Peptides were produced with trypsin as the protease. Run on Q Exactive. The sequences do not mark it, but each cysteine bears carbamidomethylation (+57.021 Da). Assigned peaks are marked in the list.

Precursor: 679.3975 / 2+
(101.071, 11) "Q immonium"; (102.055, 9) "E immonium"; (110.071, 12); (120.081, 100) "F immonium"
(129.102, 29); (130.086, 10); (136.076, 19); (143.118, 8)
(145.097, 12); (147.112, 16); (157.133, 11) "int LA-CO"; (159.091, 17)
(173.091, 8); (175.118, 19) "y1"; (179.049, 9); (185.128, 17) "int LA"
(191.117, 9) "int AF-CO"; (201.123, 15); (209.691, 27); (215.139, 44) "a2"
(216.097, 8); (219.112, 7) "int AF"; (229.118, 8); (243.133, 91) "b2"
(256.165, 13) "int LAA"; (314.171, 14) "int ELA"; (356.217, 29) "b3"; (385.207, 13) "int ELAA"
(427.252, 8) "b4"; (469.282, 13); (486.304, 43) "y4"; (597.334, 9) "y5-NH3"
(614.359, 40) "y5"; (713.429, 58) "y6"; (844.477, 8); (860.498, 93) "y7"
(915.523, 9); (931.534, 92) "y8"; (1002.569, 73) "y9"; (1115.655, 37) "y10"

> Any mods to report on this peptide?
None.

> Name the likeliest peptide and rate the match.
LELAAFVQPLTR
Match confidence: confident

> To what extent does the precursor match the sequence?
Calculated m/z: 679.3955; error: +2.9 ppm.